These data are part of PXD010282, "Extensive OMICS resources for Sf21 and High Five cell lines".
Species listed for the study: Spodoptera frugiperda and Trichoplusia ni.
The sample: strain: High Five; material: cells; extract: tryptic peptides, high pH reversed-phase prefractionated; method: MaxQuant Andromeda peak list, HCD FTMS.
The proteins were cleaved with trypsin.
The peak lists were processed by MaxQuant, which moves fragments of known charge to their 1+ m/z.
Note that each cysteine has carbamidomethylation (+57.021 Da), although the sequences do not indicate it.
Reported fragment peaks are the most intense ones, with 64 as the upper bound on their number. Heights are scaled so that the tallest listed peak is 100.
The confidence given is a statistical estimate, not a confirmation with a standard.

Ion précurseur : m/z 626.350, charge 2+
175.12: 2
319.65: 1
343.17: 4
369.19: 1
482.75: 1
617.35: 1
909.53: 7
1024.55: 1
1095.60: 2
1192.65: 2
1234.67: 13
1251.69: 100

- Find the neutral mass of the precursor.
  1250.685 Da, found by subtracting 1.00728 from the m/z and multiplying the difference by 2.

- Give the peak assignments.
  175.12 y(1)+ +R
909.53 y(8)+
1024.55 y(9)+ +D
1095.60 y(10)+ +A
343.17 b(3)+ +RAD
319.65 b(6)++ +GTH
369.19 b(7)++ +V
482.75 b(9)++ +IN
617.35 precursor-H2O++
1251.69 precursor+

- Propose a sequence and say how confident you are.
  RADGTHVINLR, probability 0.99

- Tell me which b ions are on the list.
  b3, b6, b7 and b9.

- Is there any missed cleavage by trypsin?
  1, on the C-terminal side of R1.

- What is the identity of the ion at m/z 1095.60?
  The ion observed at m/z 1095.60 is y(10)+. It represents the last 10 residues (ADGTHVINLR), charge 1+.

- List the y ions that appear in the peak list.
  y1, y8, y9 and y10.